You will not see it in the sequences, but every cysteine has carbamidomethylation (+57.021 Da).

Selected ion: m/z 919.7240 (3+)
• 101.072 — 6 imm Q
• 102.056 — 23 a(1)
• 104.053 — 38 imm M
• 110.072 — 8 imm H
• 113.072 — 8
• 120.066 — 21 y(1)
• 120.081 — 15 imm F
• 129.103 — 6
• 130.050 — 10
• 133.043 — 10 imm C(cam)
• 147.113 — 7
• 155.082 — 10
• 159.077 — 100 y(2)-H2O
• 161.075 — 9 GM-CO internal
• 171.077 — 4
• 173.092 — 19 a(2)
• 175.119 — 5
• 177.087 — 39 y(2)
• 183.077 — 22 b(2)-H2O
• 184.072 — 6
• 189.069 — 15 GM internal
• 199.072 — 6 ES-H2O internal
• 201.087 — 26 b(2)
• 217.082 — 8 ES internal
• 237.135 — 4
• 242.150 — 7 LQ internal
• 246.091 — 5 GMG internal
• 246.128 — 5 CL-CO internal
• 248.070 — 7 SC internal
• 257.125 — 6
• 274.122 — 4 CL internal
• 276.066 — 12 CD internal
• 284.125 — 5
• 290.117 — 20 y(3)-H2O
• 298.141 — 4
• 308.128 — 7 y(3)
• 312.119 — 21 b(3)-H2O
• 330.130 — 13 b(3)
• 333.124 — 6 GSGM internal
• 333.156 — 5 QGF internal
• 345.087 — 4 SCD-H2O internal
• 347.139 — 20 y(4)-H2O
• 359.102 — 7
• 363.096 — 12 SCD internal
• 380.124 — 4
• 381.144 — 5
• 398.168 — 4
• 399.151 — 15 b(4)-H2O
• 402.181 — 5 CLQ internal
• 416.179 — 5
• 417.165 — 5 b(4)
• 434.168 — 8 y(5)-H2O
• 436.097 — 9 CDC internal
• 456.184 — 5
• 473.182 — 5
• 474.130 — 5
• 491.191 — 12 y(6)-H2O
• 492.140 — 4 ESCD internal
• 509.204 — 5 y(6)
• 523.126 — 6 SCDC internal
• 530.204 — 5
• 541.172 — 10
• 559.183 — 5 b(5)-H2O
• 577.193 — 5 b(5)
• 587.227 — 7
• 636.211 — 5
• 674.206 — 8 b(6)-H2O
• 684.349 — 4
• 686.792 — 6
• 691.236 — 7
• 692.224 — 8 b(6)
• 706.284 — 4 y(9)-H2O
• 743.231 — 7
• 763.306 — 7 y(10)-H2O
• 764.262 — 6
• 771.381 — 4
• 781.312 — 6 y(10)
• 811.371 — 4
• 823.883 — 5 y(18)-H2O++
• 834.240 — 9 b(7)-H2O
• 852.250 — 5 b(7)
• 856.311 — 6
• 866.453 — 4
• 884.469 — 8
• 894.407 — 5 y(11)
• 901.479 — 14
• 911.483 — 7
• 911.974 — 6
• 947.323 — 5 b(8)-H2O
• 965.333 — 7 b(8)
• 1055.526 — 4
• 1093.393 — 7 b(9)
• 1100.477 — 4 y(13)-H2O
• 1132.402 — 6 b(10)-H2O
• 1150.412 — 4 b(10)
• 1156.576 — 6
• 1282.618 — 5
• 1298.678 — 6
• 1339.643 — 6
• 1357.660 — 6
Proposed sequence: EAESCDCLQGFQLTHSLGGGTGSGMGT - 0.99
Formula: C110H173N33O44S3; Mass error: +0.9 ppm; Backbone bonds with an ion: 15 of 26; Precursor neutral mass: 2756.150 Da; Stretches of unproven order: E1-A2, F11-S16, G18-T21, G22-G24

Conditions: Organism(s): Homo sapiens. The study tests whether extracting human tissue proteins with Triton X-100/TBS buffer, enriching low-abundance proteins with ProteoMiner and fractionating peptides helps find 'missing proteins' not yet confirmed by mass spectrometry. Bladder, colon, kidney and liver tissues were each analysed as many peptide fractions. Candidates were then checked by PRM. Precursor fragmentation: HCD.